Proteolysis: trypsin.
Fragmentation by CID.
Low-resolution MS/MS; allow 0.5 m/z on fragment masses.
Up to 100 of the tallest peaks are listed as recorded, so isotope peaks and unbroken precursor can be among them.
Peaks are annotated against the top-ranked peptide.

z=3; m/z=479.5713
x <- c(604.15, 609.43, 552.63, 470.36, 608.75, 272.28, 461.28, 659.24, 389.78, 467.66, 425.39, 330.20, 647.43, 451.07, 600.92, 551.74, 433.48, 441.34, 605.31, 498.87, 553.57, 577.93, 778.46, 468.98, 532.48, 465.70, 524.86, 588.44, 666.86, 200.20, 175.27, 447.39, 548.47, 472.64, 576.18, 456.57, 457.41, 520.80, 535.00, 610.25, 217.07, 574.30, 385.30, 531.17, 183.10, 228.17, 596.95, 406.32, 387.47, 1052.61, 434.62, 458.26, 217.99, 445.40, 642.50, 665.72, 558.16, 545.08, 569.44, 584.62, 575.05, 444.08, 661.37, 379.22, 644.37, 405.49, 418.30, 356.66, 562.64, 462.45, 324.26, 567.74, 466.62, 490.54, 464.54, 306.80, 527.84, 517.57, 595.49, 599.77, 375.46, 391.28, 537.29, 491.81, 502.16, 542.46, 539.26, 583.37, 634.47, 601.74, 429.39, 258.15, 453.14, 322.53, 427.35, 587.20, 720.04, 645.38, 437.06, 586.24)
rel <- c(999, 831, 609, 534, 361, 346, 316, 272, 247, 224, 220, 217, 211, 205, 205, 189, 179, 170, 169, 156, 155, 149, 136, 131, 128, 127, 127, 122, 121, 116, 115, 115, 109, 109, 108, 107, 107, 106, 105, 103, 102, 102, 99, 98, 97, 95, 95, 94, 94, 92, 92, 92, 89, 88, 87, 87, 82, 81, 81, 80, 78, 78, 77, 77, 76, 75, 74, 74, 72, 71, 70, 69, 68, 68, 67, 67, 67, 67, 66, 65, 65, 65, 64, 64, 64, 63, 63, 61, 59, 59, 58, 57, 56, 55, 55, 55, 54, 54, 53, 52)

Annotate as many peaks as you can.
175.27 y1, 272.28 y2, 385.30 y3, 532.48 y4, 647.43 y5, 778.46 y6, 389.78 y6^2+, 425.39 y7^2+, 498.87 y8^2+, 548.47 y9^2+, 228.17 b2, 441.34 b4, 588.44 b5, 330.20 b6^2+, 1052.61 b9, 583.37 b10^2+, 200.20 a2

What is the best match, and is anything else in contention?
* NLNVFAMDM[Oxidation]IPR - confident, 98%

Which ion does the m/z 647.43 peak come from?
Peak at m/z 647.43, assigned y5: the last 5 residues (DMIPR), charge 1+.